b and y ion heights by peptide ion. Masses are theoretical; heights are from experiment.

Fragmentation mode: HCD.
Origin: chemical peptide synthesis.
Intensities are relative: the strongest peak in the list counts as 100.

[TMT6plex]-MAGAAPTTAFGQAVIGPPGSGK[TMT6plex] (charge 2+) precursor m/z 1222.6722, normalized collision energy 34
{361.21, 14} (b1)
{376.28, 5} (y1)
{432.25, 11} (b2)
{433.30, 9} (y2)
{489.27, 9} (b3)
{520.33, 5} (y3)
{560.31, 37} (b4)
{577.35, 2} (y4)
{631.34, 65} (b5)
{674.40, 15} (y5)
{771.46, 69} (y6)
{828.48, 100} (y7)
{930.49, 11} (b8)
{941.56, 38} (y8)
{1001.53, 19} (b9)
{1040.63, 15} (y9)
{1111.67, 12} (y10)
{1148.60, 14} (b10)
{1205.62, 5} (b11)
{1239.73, 2} (y11)
{1296.75, 10} (y12)
{1333.68, 8} (b12)
{1404.71, 17} (b13)
{1443.82, 5} (y13)
{1503.78, 20} (b14)
{1514.85, 4} (y14)
{1615.90, 3} (y15)
{1616.87, 15} (b15)
{1673.89, 6} (b16)
{1814.00, 8} (y17)

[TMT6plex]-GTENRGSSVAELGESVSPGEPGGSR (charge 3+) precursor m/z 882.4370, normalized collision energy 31
{175.12, 9} (y1)
{287.19, 2} (b1)
{378.69, 12} (y8²⁺)
{388.24, 2} (b2)
{394.22, 10} (b5²⁺)
{422.20, 6} (y9²⁺)
{466.24, 2} (b7²⁺)
{473.25, 93} (y5)
{509.76, 5} (b8²⁺)
{517.28, 14} (b3)
{559.29, 11} (b9²⁺)
{594.81, 13} (b10²⁺)
{602.29, 2} (y6)
{659.33, 73} (b11²⁺)
{715.88, 44} (b12²⁺)
{744.39, 22} (b13²⁺)
{756.36, 68} (y8)
{808.91, 72} (b14²⁺)
{843.40, 83} (y9)
{852.42, 64} (b15²⁺)
{901.96, 45} (b16²⁺)
{931.48, 6} (b7)
{942.46, 23} (y10)
{945.47, 80} (b17²⁺)
{1022.51, 5} (b19²⁺)
{1029.50, 38} (y11)
{1065.01, 25} (y22²⁺)
{1087.03, 100} (b20²⁺)
{1117.58, 3} (b9)
{1158.54, 11} (y12)
{1180.06, 3} (y24²⁺)
{1188.62, 3} (b10)
{1192.58, 3} (b23²⁺)
{1215.56, 38} (y13)
{1317.66, 9} (b11)
{1328.64, 20} (y14)
{1430.74, 4} (b12)
{1457.69, 5} (y15)
{1528.72, 3} (y16)

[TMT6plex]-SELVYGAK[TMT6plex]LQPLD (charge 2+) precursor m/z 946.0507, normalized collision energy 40
{247.13, 12} (y2)
{317.20, 27} (b1)
{344.18, 16} (y3)
{446.24, 100} (b2)
{559.33, 94} (b3)
{653.89, 79} (b8²⁺)
{658.40, 74} (b4)
{710.43, 33} (b9²⁺)
{774.46, 36} (b10²⁺)
{821.46, 27} (b5)
{822.99, 2} (b11²⁺)
{878.48, 27} (b6)
{942.58, 4} (y6)
{949.52, 26} (b7)
{1013.62, 2} (y7)
{1070.64, 4} (y8)
{1233.70, 6} (y9)
{1306.78, 4} (b8)
{1332.77, 2} (y10)
{1419.86, 2} (b9)

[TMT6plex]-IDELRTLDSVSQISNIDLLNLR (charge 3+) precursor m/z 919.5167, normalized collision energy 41
{175.12, 51} (y1)
{288.20, 12} (y2)
{343.25, 23} (b1)
{402.25, 11} (y3)
{428.76, 12} (b5²⁺)
{458.28, 48} (b2)
{479.28, 4} (b6²⁺)
{515.33, 10} (y4)
{535.82, 5} (b7²⁺)
{587.32, 29} (b3)
{593.34, 78} (b8²⁺)
{628.41, 100} (y5)
{636.85, 19} (b9²⁺)
{686.39, 14} (b10²⁺)
{700.41, 16} (b4)
{729.90, 14} (b11²⁺)
{743.44, 20} (y6)
{793.93, 41} (b12²⁺)
{850.48, 9} (b13²⁺)
{856.53, 9} (y7)
{893.99, 8} (b14²⁺)
{951.02, 9} (y17²⁺)
{970.57, 10} (y8)
{1007.55, 1} (b16²⁺)
{1057.60, 30} (y9)
{1065.07, 14} (b17²⁺)
{1085.61, 6} (y19²⁺)
{1150.13, 4} (y20²⁺)
{1170.68, 10} (y10)
{1185.67, 8} (b8)
{1272.70, 1} (b9)
{1291.72, 2} (b21²⁺)
{1298.74, 4} (y11)
{1385.77, 8} (y12)
{1458.80, 2} (b11)
{1484.84, 3} (y13)
{1571.88, 10} (y14)
{1586.86, 2} (b12)

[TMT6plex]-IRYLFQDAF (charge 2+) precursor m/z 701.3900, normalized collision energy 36
{166.09, 10} (y1)
{237.12, 3} (y2)
{343.25, 2} (b1)
{388.26, 3} (b4²⁺)
{461.79, 5} (b5²⁺)
{499.36, 2} (b2)
{525.82, 13} (b6²⁺)
{583.33, 100} (b7²⁺)
{618.85, 9} (b8²⁺)
{662.42, 1} (b3)
{775.50, 3} (b4)
{922.57, 6} (b5)
{1050.63, 3} (b6)
{1059.53, 2} (y8)
{1165.66, 11} (b7)
{1236.69, 1} (b8)

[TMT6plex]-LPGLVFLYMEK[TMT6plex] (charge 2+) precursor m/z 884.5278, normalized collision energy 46
{343.25, 100} (b1)
{376.28, 45} (y1)
{440.31, 5} (b2)
{497.33, 28} (b3)
{505.32, 24} (y2)
{610.41, 32} (b4)
{636.36, 24} (y3)
{709.48, 22} (b5)
{799.42, 21} (y4)
{856.55, 12} (b6)
{912.51, 10} (y5)
{969.63, 2} (b7)
{1059.57, 8} (y6)
{1158.64, 1} (y7)
{1328.75, 1} (y9)
{1425.80, 1} (y10)

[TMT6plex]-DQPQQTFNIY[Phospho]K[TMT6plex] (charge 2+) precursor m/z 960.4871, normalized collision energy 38
{345.20, 100} (b1)
{376.28, 47} (y1)
{473.26, 82} (b2)
{570.31, 9} (b3)
{619.31, 36} (y2)
{698.37, 24} (b4)
{724.36, 2} (y9²⁺)
{732.39, 17} (y3)
{826.43, 20} (b5)
{846.43, 20} (y4)
{927.47, 15} (b6)
{993.50, 15} (y5)
{1074.54, 8} (b7)
{1094.55, 13} (y6)
{1188.58, 17} (b8)
{1222.61, 2} (y7)
{1301.67, 6} (b9)
{1447.72, 10} (y9)
{1544.70, 2} (b10)

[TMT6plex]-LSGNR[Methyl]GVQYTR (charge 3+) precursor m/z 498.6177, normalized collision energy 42
{175.12, 100} (y1)
{276.17, 14} (y2)
{343.25, 25} (b1)
{386.24, 5} (b5²⁺)
{414.75, 13} (b6²⁺)
{430.29, 17} (b2)
{439.23, 32} (y3)
{464.28, 43} (b7²⁺)
{487.31, 28} (b3)
{528.31, 64} (b8²⁺)
{532.78, 9} (y9²⁺)
{567.29, 50} (y4)
{576.30, 19} (y10²⁺)
{601.35, 29} (b4)
{609.84, 13} (b9²⁺)
{660.37, 22} (b10²⁺)
{666.36, 13} (y5)
{723.38, 75} (y6)

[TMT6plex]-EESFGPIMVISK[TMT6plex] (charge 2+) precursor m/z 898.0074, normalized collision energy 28
{359.21, 50} (b1)
{376.28, 49} (y1)
{463.31, 100} (y2)
{488.26, 70} (b2)
{508.82, 2} (y7²⁺)
{575.29, 46} (b3)
{576.39, 66} (y3)
{675.46, 32} (y4)
{722.36, 60} (b4)
{779.38, 50} (b5)
{806.50, 29} (y5)
{919.58, 2} (y6)
{989.51, 20} (b7)
{1016.64, 27} (y7)
{1073.66, 31} (y8)
{1120.55, 15} (b8)
{1219.62, 16} (b9)
{1220.73, 10} (y9)
{1307.76, 11} (y10)
{1332.71, 10} (b10)
{1419.74, 3} (b11)
{1436.80, 3} (y11)

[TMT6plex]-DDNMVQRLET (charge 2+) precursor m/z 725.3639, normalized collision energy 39
{120.07, 6} (y1)
{249.11, 2} (y2)
{345.20, 39} (b1)
{460.22, 69} (b2)
{518.29, 7} (y4)
{544.77, 33} (b7²⁺)
{574.27, 85} (b3)
{601.31, 7} (b8²⁺)
{646.35, 7} (y5)
{665.83, 14} (b9²⁺)
{705.31, 100} (b4)
{745.42, 6} (y6)
{804.38, 44} (b5)
{876.46, 5} (y7)
{932.43, 14} (b6)
{990.50, 27} (y8)
{1105.53, 14} (y9)

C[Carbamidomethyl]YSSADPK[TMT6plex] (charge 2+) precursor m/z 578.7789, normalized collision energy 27
{324.10, 33} (b2)
{376.28, 6} (y1)
{411.13, 21} (b3)
{473.33, 100} (y2)
{569.20, 5} (b5)
{588.36, 29} (y3)
{659.39, 11} (y4)
{684.23, 12} (b6)
{746.42, 17} (y5)
{833.46, 34} (y6)

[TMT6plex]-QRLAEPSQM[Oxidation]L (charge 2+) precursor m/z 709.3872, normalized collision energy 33
{132.10, 3} (y1)
{279.14, 31} (y2)
{358.23, 7} (b1)
{407.20, 5} (y3)
{414.25, 36} (b5²⁺)
{462.78, 12} (b6²⁺)
{494.23, 2} (y4)
{506.29, 13} (b7²⁺)
{514.33, 6} (b2)
{570.32, 100} (b8²⁺)
{591.28, 35} (y5)
{627.41, 4} (b3)
{643.84, 59} (b9²⁺)
{698.45, 11} (b4)
{720.32, 1} (y6)
{827.49, 39} (b5)
{1011.58, 7} (b7)
{1139.64, 11} (b8)

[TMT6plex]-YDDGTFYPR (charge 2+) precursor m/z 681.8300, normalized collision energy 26
{175.12, 17} (y1)
{272.17, 18} (y2)
{393.23, 9} (b1)
{435.24, 8} (y3)
{508.26, 44} (b2)
{623.29, 100} (b3)
{740.37, 93} (y6)
{781.36, 16} (b5)
{855.40, 37} (y7)
{928.42, 40} (b6)
{970.43, 10} (y8)
{1091.49, 44} (b7)